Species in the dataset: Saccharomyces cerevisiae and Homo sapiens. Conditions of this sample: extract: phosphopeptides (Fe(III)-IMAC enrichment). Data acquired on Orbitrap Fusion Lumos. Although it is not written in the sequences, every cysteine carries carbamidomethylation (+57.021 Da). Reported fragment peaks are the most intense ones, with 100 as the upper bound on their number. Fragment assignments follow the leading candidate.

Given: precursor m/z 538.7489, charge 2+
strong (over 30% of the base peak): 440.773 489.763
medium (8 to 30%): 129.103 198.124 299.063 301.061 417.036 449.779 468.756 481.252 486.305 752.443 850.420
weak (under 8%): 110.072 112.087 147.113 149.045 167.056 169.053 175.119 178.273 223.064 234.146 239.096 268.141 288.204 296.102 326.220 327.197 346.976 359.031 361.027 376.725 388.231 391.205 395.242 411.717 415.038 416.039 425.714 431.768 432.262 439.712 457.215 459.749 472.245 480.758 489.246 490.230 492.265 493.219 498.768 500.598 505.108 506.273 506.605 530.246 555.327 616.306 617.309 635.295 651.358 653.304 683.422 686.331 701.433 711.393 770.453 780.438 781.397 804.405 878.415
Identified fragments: 112.087 immonium R-NH3 | 175.119 y1 | 198.124 b2-H3PO4 | 288.204 y2 | 296.102 b2 | 326.220 b3-H3PO4 | 391.205 y6 2+ | 425.714 y7-H3PO4 2+ | 486.305 y4 | 489.763 prec-H3PO4 2+ | 493.219 b4-H3PO4 | 555.327 y5-H3PO4 | 635.295 y5-H2O | 653.304 y5 | 683.422 y6-H3PO4 | 781.397 y6 | 804.405 b7-H3PO4 | 850.420 y7-H3PO4
ID: KS(+79.97)KS(+79.97)PTLR
Conf.: near certain, 99%
Elemental formula: C39H75N13O18P2
Share of listed intensity explained: 42%
Bond coverage: 5 of 7
Measured neutral mass: 1075.483 Da